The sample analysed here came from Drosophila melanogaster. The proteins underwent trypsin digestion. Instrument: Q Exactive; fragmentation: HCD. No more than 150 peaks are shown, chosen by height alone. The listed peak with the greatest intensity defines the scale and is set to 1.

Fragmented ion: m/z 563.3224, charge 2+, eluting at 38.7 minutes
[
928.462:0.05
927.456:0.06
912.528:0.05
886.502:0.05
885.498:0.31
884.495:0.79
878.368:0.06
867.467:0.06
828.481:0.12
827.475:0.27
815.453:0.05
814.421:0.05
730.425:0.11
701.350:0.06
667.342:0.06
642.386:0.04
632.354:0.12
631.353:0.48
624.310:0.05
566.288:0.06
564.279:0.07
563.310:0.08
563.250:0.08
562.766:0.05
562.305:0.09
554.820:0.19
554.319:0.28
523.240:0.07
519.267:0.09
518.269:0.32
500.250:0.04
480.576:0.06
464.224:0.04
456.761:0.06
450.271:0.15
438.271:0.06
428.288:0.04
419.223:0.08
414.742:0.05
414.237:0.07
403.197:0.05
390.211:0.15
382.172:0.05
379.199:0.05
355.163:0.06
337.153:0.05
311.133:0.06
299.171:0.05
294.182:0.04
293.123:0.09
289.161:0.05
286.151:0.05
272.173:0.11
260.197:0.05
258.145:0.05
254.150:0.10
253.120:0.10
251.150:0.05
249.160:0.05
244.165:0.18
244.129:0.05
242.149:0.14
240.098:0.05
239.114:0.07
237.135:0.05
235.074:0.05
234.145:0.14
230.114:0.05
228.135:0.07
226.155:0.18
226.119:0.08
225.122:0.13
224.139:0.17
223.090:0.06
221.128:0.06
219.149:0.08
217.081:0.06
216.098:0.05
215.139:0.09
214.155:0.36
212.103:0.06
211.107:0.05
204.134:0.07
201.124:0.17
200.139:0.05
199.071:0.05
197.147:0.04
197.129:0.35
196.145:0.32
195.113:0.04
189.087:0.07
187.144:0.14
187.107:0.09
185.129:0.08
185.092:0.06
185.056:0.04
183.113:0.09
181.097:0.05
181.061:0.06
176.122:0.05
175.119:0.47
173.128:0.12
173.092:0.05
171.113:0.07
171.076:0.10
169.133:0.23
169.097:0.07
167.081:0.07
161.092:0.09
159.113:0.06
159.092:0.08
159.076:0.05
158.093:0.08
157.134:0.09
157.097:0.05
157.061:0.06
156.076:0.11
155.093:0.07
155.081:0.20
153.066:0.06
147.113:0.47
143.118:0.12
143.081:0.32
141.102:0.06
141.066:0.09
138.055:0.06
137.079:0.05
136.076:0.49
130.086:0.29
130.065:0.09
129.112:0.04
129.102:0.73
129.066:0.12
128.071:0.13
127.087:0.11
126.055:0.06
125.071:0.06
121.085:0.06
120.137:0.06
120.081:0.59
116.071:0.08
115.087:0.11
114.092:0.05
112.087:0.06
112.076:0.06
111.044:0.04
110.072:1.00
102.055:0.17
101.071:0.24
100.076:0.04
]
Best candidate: QLGPVLQSQR - confident
PTMs: none
Molecular formula: C48H84N16O15
Calculated monoisotopic mass: 1124.6302 Da
Mass error: +0.0 ppm
Explained intensity: 30%
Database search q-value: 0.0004
Residues whose order the peaks leave open: Q1-L2, S8-Q9
Marked peaks:
* 101.071 = a1
* 112.087 = Imm-R-NH3
* 129.112 = Imm-R
* 158.093 = y1-NH3
* 175.119 = y1
* 176.122 = y1 M+1
* 214.155 = a2
* 224.139 = b2-H2O
* 225.122 = b2-NH3
* 242.149 = b2
* 254.150 = internal-GPV
* 286.151 = y2-NH3
* 299.171 = b3
* 379.199 = b4-NH3
* 390.211 = y3
* 414.237 = y7(2+)
* 414.742 = y7(2+) M+1
* 438.271 = internal-PVLQ
* 518.269 = y4
* 554.319 = parent-H2O(2+)
* 554.820 = parent-H2O(2+) M+1
* 631.353 = y5
* 632.354 = y5 M+1
* 730.425 = y6
* 827.475 = y7
* 828.481 = y7 M+1
* 867.467 = y8-NH3
* 884.495 = y8
* 885.498 = y8 M+1
* 886.502 = y8 M+2